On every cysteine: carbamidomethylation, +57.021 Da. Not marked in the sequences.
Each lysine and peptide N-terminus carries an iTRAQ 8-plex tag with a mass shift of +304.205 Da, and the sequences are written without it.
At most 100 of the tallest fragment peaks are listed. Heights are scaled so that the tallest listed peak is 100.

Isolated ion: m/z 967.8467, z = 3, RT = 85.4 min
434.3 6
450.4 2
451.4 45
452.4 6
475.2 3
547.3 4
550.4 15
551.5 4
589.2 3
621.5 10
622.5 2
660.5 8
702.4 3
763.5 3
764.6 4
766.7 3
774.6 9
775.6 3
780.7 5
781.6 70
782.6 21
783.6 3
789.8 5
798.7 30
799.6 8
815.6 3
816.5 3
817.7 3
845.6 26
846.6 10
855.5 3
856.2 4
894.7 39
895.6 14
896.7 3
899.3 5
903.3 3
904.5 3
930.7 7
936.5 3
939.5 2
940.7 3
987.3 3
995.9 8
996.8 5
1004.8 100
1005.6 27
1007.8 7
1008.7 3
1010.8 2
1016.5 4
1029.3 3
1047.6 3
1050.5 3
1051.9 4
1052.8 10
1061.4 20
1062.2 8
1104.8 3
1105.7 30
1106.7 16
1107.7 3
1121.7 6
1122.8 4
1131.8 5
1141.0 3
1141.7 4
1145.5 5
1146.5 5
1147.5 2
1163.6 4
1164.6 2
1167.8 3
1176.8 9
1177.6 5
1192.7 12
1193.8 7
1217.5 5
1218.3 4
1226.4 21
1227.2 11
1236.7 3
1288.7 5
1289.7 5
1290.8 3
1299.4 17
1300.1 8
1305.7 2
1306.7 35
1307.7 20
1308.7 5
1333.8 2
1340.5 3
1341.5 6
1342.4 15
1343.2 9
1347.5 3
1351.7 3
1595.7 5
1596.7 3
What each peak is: 451.4 -> y1+ +K | 550.4 -> y2+ +V | 621.5 -> y3+ +A | 781.6 -> y4+ +C | 894.7 -> y5+ +I | 1007.8 -> y6+ +L | 1351.7 -> y9+ +DDN | 798.7 -> y11++ +PM[+15.9949] | 855.5 -> y12++ +N | 547.3 -> b2+ +EL | 660.5 -> b3+ +L | 774.6 -> b4+ +N | 845.6 -> b5+ +A | 1105.7 -> b7+ +LF | 1192.7 -> b8+ +S | 1306.7 -> b9+ +N | 702.4 -> b10++ +P | 1004.8 -> b15++ | 1061.4 -> b16++ +I | 1176.8 -> b18++ +CA | 763.5 -> y4-H2O+ | 1333.8 -> y9-H2O+ | 940.7 -> b6-H2O+ | 1226.4 -> b19++ or y19-NH3++ | 452.4 -> y1+ isotope | 551.5 -> y2+ isotope | 622.5 -> y3+ isotope | 775.6 -> b4+ isotope | 782.6 -> y4+ isotope | 846.6 -> b5+ isotope | 895.6 -> y5+ isotope | 1008.7 -> y6+ isotope | 1106.7 -> b7+ isotope | 1193.8 -> b8+ isotope | 1307.7 -> b9+ isotope
Putative peptide: ELLNALFSNPM[+15.9949]DDNLICAVK
Conf.: 0.99
Modifications: oxidation on M11
Bonds covered: 15 of 19
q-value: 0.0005
Protein: Polyadenylate-binding protein-interacting protein 1 (Paip1, A0A0G2JVP5)
Position in protein: 349-368
Residues whose order the peaks leave open: E1-L2, L6-F7, D12-N14

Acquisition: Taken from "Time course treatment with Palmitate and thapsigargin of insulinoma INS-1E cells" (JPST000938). Sample origin: Rattus rattus. The sample: material: INS-1E insulinoma cells; strain: INS-1E. The protein sample was treated with trypsin for digestion. Fragmentation: CID; instrument: LTQ Orbitrap Velos. Expect fragment mass errors of up to 0.5 m/z.